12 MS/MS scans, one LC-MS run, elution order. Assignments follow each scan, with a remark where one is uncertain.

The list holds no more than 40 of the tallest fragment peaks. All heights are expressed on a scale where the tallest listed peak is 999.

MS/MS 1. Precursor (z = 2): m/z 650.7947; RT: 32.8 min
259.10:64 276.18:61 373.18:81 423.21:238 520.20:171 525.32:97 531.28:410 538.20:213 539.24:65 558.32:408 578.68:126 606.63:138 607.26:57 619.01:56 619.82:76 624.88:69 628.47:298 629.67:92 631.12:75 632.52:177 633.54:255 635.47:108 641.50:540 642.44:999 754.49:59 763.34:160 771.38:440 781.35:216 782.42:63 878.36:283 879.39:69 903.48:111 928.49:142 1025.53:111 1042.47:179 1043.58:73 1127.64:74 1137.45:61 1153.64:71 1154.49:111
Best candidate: [Carbamidomethyl]-SNNFKDDFEK - 75%
Measured neutral mass: 1299.575 Da
Fragment ions: 276.18 (y2) | 373.18 (b3) | 423.21 (y3) | 520.20 (b4) | 538.20 (y4) | 539.24 (y4 isotope) | 578.68 (y9^2) | 641.50 (precursor-H2O^2) | 763.34 (b6) | 781.35 (y6) | 782.42 (y6 isotope) | 878.36 (b7) | 879.39 (b7 isotope) | 928.49 (y7) | 1025.53 (b8 or y8-NH3) | 1042.47 (y8) | 1043.58 (y8 isotope) | 1137.45 (b9-NH3) | 1154.49 (b9)

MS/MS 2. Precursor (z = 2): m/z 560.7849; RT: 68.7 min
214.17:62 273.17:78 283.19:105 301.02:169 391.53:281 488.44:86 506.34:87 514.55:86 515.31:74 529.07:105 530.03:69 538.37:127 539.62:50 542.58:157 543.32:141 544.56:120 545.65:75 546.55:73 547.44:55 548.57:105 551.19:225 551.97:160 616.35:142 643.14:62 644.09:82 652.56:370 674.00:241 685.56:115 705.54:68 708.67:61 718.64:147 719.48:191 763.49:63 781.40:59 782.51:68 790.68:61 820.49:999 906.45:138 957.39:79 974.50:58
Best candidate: [Carbamidomethyl]-NEGFQELVK - 45%; else NE[Carbamidomethyl]GFQELVK - 20%
Too few site-determining ions to place the modification firmly.
Measured neutral mass: 1119.555 Da
Fragment ions (first sequence): 273.17 (a2) | 283.19 (b2-H2O) | 301.02 (b2) | 488.44 (y4) | 616.35 (y5) | 763.49 (y6) | 820.49 (y7) | 957.39 (b8-NH3) | 974.50 (b8)

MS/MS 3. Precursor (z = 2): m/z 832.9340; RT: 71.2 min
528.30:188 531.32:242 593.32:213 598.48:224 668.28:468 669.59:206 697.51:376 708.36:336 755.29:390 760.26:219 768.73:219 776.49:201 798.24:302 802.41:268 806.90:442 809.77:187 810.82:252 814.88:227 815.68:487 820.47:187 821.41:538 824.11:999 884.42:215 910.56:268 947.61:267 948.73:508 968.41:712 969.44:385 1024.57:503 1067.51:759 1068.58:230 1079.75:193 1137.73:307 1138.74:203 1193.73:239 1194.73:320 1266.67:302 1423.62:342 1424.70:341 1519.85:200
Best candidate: [Carbamidomethyl]-VNQELNELHAEIAK - 65%
Measured neutral mass: 1663.853 Da
Fragment ions: 528.30 (b4) | 531.32 (y5) | 668.28 (y6) | 755.29 (b6) | 824.11 (precursor-H2O^2) | 884.42 (b7) | 910.56 (y8) | 1024.57 (y9) | 1137.73 (y10) | 1138.74 (y10 isotope) | 1266.67 (y11)

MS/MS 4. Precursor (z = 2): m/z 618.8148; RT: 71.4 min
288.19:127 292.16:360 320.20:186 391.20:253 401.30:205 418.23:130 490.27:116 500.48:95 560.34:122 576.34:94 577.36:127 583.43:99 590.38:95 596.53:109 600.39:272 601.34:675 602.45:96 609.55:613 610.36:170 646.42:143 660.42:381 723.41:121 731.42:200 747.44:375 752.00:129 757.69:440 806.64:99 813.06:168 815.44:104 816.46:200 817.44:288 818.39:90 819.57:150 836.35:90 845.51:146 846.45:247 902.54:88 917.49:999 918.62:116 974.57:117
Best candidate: [Carbamidomethyl]-YVAVTDLGADR - 60%
Measured neutral mass: 1235.615 Da
Fragment ions: 292.16 (a2) | 320.20 (b2) | 391.20 (b3) | 418.23 (y4) | 490.27 (b4) | 609.55 (precursor-H2O^2) | 646.42 (y6) | 747.44 (y7) | 819.57 (b7) | 846.45 (y8) | 917.49 (y9) | 918.62 (y9 isotope)

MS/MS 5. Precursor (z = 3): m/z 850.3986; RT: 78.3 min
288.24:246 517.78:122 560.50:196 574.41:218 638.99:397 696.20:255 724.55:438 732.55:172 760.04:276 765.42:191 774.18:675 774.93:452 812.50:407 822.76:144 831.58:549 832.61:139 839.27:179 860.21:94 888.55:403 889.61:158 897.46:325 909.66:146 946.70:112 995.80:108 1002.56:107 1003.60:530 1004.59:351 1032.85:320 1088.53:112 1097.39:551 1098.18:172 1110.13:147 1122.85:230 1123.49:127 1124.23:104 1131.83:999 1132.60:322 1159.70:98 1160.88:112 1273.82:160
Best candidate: SYDRPYDHLENGVN[Deamidated]GVTVEDIR - 50%; else SYDRPYDHLEN[Deamidated]GVNGVTVEDIR - 45%
Too few site-determining ions to place the modification firmly.
Protein: D-alanine aminotransferase (dat, P63511); Measured neutral mass: 2548.174 Da
Fragment ions (first sequence): 288.24 (y2) | 517.78 (b8^2) | 574.41 (b9^2) | 638.99 (b10^2) | 696.20 (b11^2) | 724.55 (b12^2) | 732.55 (y6) | 774.18 (b13^2) | 831.58 (y7) | 832.61 (y7 isotope) | 860.21 (b15^2) | 888.55 (y8) | 889.61 (y8 isotope) | 897.46 (b7) | 909.66 (b16^2) | 1003.60 (y9) | 1004.59 (y9 isotope) | 1131.83 (b20^2) | 1159.70 (y11) | 1273.82 (y12)

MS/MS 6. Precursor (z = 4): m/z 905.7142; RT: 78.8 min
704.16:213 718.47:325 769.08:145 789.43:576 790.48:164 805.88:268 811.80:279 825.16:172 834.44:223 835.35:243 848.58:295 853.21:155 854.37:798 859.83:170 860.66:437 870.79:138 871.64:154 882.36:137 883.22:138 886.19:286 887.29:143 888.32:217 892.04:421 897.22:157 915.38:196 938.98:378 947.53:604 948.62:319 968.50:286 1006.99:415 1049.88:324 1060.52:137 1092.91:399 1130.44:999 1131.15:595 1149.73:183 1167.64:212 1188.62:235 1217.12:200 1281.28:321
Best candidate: VAVEALHENSQKVENKNEIAQVGAISAADEEIGR with an M+1 precursor - 50%; else VAVEALHEN[Deamidated]SQKVENKNEIAQVGAISAADEEIGR - 10%; else VAVEALHENSQKVENKN[Deamidated]EIAQVGAISAADEEIGR - 10%; else VAVEALHENSQKVEN[Deamidated]KNEIAQVGAISAADEEIGR - 5%
Measured neutral mass: 3618.828 Da (M+1 peak)
Fragment ions (first sequence): 718.47 (y6) | 789.43 (y7) | 790.48 (y7 isotope) | 825.16 (b15^2) | 860.66 (y8) | 947.53 (y9) | 948.62 (y9 isotope) | 1060.52 (y10) | 1188.62 (y12)

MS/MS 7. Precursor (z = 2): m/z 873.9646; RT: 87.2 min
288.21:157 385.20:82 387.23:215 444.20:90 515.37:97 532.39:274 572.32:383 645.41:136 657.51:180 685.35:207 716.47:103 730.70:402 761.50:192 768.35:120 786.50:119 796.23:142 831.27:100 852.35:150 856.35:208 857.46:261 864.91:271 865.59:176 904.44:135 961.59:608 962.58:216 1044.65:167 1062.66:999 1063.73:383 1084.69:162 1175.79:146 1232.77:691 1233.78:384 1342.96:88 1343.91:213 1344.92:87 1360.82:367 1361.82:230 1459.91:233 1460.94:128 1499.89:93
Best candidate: [Carbamidomethyl]-VMVQGITGSTALFHTK - 85%
Error: +0.7 ppm; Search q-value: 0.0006; Protein: Succinate--CoA ligase [ADP-forming] subunit alpha (sucD, P66866); Measured neutral mass: 1745.915 Da
Fragment ions: 288.21 (b2) | 385.20 (y3) | 387.23 (b3) | 515.37 (b4) | 532.39 (y4) | 572.32 (b5) | 645.41 (y5) | 657.51 (a6) | 685.35 (b6) | 716.47 (y6) | 730.70 (y14^2) | 768.35 (b7-H2O) | 786.50 (b7) | 796.23 (y15^2) | 864.91 (precursor-H2O^2) | 904.44 (y8) | 961.59 (y9) | 962.58 (y9 isotope) | 1044.65 (y10-H2O) | 1062.66 (y10) | 1063.73 (y10 isotope) | 1084.69 (b11-H2O) | 1175.79 (y11) | 1232.77 (y12) | 1233.78 (y12 isotope) | 1360.82 (y13) | 1361.82 (y13 isotope) | 1459.91 (y14) | 1460.94 (y14 isotope) | 1499.89 (b14)

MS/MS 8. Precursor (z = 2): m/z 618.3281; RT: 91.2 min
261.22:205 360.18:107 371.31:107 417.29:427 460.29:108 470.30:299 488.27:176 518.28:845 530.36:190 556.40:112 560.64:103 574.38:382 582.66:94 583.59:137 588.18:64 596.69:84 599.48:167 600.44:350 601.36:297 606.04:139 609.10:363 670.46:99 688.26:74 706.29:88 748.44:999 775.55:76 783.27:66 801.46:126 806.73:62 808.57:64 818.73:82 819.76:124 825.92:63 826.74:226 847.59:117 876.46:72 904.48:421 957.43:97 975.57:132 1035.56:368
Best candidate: unknown
Measured neutral mass: 1234.642 Da

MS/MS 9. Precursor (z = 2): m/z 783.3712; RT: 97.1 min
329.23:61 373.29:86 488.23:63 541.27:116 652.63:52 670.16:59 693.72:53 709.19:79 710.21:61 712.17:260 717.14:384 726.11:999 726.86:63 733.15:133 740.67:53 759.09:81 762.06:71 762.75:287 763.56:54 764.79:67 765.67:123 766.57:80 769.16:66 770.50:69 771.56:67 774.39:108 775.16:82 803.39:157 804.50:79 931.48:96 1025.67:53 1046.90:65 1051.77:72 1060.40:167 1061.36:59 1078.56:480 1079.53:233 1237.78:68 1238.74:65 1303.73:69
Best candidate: [Carbamidomethyl]-RDPDFDQFPKFP - 60%; else RD[Carbamidomethyl]PDFDQFPKFP - 10%
Too few site-determining ions to place the modification firmly.
Measured neutral mass: 1564.728 Da
Fragment ions (first sequence): 329.23 (b2) | 373.29 (y3-H2O) | 488.23 (y4) | 541.27 (b4) | 717.14 (b11-H2O^2) | 726.11 (b11^2) | 774.39 (precursor-H2O^2) | 803.39 (b6) | 804.50 (b6 isotope) | 931.48 (b7) | 1025.67 (y8) | 1060.40 (b8-H2O) | 1061.36 (b8-H2O isotope) | 1078.56 (b8) | 1079.53 (b8 isotope) | 1237.78 (y10) | 1238.74 (y10 isotope) | 1303.73 (b10)

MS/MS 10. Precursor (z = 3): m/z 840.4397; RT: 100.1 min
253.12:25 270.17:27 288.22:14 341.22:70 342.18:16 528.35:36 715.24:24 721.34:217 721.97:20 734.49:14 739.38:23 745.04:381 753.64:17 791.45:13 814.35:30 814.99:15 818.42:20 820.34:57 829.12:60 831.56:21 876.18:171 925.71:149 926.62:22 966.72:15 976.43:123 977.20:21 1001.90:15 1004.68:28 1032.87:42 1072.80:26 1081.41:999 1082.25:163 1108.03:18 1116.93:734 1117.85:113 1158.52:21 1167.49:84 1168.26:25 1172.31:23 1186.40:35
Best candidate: WTAPLTVDETVYAQSLTDK[Carbamidomethyl]PVK - 50%; else WTAPLTVDETVYAQSLTDKPVK[Carbamidomethyl] - 15%
Too few site-determining ions to place the modification firmly.
Measured neutral mass: 2518.297 Da
Fragment ions (first sequence): 270.17 (b2-H2O) | 288.22 (b2) | 341.22 (b3-H2O) | 528.35 (y4) | 721.34 (y19^3) | 745.04 (y20^3 or y13-H2O^2) | 876.18 (y15^2) | 925.71 (y16^2) | 976.43 (y17^2) | 1032.87 (y18^2) | 1081.41 (y19^2) | 1116.93 (y20^2) | 1167.49 (y21^2)

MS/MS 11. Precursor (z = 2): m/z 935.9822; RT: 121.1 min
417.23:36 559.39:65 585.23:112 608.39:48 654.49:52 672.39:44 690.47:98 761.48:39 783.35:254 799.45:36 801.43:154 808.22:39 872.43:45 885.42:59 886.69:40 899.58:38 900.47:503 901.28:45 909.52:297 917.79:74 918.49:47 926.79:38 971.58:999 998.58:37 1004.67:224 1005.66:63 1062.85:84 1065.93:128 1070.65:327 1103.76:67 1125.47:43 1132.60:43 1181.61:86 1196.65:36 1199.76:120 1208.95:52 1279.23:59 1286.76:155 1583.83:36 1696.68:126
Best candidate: [Carbamidomethyl]-VVEAESEVPLAMAEALR - 70%
Measured neutral mass: 1869.950 Da
Fragment ions: 559.39 (y5) | 585.23 (b5) | 654.49 (b6-H2O) | 690.47 (y6) | 761.48 (y7) | 783.35 (b7-H2O) | 799.45 (y15-H2O^2) | 801.43 (b7) | 872.43 (a8) | 900.47 (b8) | 901.28 (b8 isotope) | 971.58 (y9) | 1070.65 (y10) | 1181.61 (b11) | 1199.76 (y11) | 1286.76 (y12) | 1583.83 (b15)

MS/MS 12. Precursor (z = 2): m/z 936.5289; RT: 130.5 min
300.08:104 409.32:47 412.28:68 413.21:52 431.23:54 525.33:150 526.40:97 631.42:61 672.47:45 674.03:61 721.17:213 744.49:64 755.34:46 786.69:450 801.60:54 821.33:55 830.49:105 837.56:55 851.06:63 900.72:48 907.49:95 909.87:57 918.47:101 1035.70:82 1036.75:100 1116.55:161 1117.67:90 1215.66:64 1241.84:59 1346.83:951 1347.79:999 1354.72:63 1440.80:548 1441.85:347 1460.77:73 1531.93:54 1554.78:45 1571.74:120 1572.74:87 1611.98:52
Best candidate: IVQALPTIQ[Deamidated]YIIEQGGK - 60%; else IVQ[Deamidated]ALPTIQYIIEQGGK - 10%
Too few site-determining ions to place the modification firmly.
Measured neutral mass: 1871.043 Da
Fragment ions (first sequence): 412.28 (b4) | 525.33 (b5) | 631.42 (y6) | 744.49 (y7) | 830.49 (y15^2) | 907.49 (y8) | 1241.84 (b11) | 1347.79 (y12) | 1354.72 (b12) | 1460.77 (y13) | 1531.93 (y14) | 1611.98 (b14)

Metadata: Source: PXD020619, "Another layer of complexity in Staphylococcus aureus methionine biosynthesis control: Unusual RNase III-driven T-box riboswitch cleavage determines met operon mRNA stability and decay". Taxon: Staphylococcus aureus subsp. aureus str. Newman. Recorded for this sample: strain: Newman; material: cells; medium: chemically defined medium without methionine; treatment: methionine addition after methionine deprivation; dose: 10 mM methionine; time: 240 min after methionine addition; method: Orbitrap Elite, label-free. The digestion used trypsin. Which fragmentation method? CID. Fragments were measured at unit resolution, so match them within 0.5 m/z.